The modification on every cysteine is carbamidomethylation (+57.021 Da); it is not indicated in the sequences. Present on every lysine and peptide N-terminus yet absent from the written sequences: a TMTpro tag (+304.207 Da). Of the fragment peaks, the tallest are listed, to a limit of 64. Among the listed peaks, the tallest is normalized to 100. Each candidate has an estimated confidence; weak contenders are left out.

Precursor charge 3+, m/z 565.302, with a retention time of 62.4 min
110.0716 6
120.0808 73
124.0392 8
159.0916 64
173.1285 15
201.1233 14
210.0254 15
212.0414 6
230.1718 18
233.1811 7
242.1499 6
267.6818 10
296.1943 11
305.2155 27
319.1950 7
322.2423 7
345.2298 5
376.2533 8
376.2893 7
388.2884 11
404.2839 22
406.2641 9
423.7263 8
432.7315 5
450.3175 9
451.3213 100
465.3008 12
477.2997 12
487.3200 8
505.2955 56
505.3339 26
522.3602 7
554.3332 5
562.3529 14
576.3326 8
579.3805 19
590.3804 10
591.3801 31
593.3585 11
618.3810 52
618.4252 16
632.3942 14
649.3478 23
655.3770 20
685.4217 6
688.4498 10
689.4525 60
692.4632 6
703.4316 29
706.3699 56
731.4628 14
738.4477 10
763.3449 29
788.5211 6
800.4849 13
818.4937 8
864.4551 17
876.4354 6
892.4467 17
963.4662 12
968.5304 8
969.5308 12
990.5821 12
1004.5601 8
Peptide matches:
1) TAGDGWFGM[Oxidation]K (99%)
Mods: oxidation on M9
Formula: C64[13C]14H118N14[15N]4O21S
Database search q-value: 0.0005
Organism: Homo sapiens
Neutral mass: 1692.884 Da
Fragment ions: y1 +K (451.3213); y3 +GM[Oxidation] (655.3770); b1 +T (406.2641); b2 +A (477.2997); b4 +GD (649.3478); b5 +G (706.3699); b6 +W (892.4467); y3-CH4SO (591.3801); y4-CH4SO (738.4477); a6 (864.4551); immonium F (120.0808); immonium W (159.0916); cleaved tag (305.2155)

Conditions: The sample was sourced from Homo sapiens. Sample conditions: material: cells. Protein cleavage by trypsin. The spectra were recorded with HCD fragmentation.